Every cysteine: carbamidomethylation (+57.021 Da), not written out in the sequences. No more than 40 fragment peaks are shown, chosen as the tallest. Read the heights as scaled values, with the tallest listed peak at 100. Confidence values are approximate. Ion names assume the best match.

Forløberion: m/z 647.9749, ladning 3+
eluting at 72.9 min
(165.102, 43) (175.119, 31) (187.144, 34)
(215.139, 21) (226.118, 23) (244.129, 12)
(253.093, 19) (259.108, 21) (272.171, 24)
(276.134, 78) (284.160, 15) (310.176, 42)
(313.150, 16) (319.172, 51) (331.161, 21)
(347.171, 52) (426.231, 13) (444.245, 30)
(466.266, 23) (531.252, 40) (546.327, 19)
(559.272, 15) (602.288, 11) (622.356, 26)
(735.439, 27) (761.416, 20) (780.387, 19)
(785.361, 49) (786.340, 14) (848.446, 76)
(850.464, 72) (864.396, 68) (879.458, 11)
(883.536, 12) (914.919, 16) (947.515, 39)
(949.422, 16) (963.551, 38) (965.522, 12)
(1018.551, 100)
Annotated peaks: 175.119 y1 +R, 319.172 y3 +GS, 531.252 y5 +PD, 602.288 y6 +A, 785.361 y15(2+), 864.396 y17(2+) +SA, 914.919 y18(2+) +T, 215.139 b2 +LT, 284.160 b3-H2O, 187.144 a2
What it could be:
- LTSAPSIETAPSYAPDGSR plus a sodium ion in place of a proton (+21.982 Da), site not determined: 40%
- something else: 60%
Precursor neutral mass: 1940.903 Da

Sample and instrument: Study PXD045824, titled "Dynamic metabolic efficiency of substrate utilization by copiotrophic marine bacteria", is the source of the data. The study's record names Alteromonas macleodii and Ruegeria pomeroyi DSS-3. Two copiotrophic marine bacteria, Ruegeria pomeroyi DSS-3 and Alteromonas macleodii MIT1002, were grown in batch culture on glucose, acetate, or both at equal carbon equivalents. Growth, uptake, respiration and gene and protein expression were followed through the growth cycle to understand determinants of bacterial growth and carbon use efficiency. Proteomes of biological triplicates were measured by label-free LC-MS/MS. Experimental condition: strain: DSS-3; material: cells; medium: acetate. Proteins were proteolysed with trypsin. Source instrument: Orbitrap Fusion.